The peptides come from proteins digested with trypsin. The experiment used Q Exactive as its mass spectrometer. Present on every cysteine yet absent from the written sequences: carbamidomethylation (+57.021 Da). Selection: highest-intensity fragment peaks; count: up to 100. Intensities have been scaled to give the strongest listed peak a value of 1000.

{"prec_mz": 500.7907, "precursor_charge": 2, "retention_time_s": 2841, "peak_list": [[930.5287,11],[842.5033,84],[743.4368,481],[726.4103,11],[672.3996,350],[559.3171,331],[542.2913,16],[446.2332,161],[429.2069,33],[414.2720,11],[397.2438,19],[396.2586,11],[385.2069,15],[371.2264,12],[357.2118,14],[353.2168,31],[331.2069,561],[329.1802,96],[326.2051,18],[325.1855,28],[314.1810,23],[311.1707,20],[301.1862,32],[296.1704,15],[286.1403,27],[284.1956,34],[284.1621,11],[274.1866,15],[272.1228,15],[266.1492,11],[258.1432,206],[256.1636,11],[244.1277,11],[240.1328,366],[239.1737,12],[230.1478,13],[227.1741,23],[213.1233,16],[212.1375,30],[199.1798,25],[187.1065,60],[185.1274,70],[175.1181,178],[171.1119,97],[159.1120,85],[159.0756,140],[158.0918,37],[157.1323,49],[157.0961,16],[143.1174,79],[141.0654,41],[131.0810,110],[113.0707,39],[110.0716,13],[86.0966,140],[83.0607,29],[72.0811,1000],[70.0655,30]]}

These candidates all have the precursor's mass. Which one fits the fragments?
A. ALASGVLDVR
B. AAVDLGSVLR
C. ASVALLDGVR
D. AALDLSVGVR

Pick C, ASVALLDGVR.

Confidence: 0.99
What each peak is:
imm V 72.0811
y(3) 331.2069
y(7) 743.4368
b(3)-H2O 240.1328
y(6) 672.3996
y(5) 559.3171
b(3) 258.1432
y(1) 175.1181
y(4) 446.2332
imm L/I 86.0966
b(2) 159.0756
a(2) 131.0810
internal-VA 171.1119
b(4) 329.1802
internal-SV-CO 159.1120
y(8) 842.5033
internal-VA-CO 143.1174
internal-AL 185.1274
internal-SV 187.1065
internal-AL-CO 157.1323
b(2)-H2O 141.0654
y(1)-NH3 158.0918
internal-VAL 284.1956
y(4)-NH3 429.2069
a(4) 301.1862
internal-LDG 286.1403
internal-LL-CO 199.1798
internal-LL 227.1741
y(3)-NH3 314.1810
b(4)-H2O 311.1707
y(5)-NH3 542.2913
internal-GV 157.0961
y(2) 274.1866
internal-DGV 272.1228
internal-LDGV 385.2069
a(3) 230.1478
internal-SVAL 371.2264
y(7)-NH3 726.4103